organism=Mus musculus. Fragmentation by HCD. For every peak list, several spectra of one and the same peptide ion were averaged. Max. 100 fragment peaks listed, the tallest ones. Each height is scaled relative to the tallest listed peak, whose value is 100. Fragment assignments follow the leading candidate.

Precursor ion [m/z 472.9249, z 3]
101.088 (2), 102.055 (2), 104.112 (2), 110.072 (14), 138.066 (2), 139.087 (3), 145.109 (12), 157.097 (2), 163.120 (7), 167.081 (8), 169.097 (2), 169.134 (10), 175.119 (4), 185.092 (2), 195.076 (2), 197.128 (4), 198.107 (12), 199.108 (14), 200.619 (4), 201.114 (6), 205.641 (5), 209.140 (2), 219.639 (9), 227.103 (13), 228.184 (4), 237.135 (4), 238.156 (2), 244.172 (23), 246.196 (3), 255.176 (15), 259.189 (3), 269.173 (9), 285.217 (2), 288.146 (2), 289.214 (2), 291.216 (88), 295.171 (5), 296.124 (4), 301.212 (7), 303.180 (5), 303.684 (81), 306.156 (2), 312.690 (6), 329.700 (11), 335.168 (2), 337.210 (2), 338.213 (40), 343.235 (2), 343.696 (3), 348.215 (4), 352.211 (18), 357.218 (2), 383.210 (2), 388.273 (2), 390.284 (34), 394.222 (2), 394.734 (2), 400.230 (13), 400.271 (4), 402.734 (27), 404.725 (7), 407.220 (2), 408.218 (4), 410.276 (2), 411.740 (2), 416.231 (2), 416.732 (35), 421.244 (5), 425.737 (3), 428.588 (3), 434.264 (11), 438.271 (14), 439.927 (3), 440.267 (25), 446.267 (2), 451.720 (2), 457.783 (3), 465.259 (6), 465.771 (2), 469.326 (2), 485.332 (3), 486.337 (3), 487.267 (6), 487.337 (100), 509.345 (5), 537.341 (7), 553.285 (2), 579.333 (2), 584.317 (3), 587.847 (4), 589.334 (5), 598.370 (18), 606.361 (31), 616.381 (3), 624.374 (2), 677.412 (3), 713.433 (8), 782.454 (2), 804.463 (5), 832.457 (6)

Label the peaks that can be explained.
291.216 y1+; 390.284 y2+; 487.337 y3+; 244.172 y3++; 616.381 y4+; 713.433 y5+; 357.218 y5++; 301.212 b1+; 438.271 b2+; 219.639 b2++; 537.341 b3+; 269.173 b3++; 469.326 y3-H2O+; 598.370 y4-H2O+; 348.215 y5-H2O++; 782.454 y6-H3PO4+; 421.244 b2-NH3+; 606.361 b4-H3PO4+; 303.684 b4-H3PO4++; 352.211 b5-H3PO4++; 832.457 b6-H3PO4+; 416.732 b6-H3PO4++; 465.259 b7-H3PO4++; 410.276 a2+; 509.345 a3+; 440.267 parent-H3PO4+++; 169.134 int PV-CO; 197.128 int PV; 199.108 int PE-CO; 209.140 int HV-CO; 227.103 int PE; 237.135 int HV; 102.055 E immonium; 110.072 H immonium; 145.109 tag ion

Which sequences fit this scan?
[+144.1021]-RHVS[+79.9663]PEPVK[+144.1021], probability 99%